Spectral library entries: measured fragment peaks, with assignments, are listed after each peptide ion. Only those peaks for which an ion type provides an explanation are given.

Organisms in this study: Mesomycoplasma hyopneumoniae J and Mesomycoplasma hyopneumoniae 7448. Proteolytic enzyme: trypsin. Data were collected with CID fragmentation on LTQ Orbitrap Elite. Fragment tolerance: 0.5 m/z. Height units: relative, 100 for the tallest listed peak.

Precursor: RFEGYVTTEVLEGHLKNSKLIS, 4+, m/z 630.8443
427.4	17% b7(2+)
490.3	7% b4
542.5	11% b9(2+)
549.1	26% y10(2+)
557.0	33% y15(3+)
590.7	43% y16(3+)
613.6	48% y11(2+)
653.3	40% b5
654.3	16% b5 isotope
670.1	87% y12(2+)
719.7	100% y13(2+)
752.4	50% b6
753.4	22% b6 isotope
784.2	76% y14(2+)
834.7	66% y15(2+)
853.5	19% b7
854.5	8% b7 isotope
885.3	61% y16(2+)
1083.6	9% b9
How sure: 99%

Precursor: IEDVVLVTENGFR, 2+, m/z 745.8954
493.4	13% y4
556.3	24% b5
622.3	30% y5
669.5	38% b6
723.5	100% y6
737.0	39% p-18(2+)
822.6	72% y7
935.5	65% y8
1034.7	32% y9
How sure: 99%

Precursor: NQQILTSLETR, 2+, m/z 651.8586
243.1	16% b2
276.2	9% y2
371.1	22% b3
405.2	22% y3
484.2	38% b4
518.3	15% y4
569.4	7% a5
597.4	16% b5
605.4	47% y5
642.7	46% p-18(2+)
680.4	12% b6-18
698.5	19% b6
706.4	54% y6
767.3	8% b7-18
819.5	100% y7
932.6	48% y8
1027.6	8% b9
1060.7	52% y9
How sure: 99%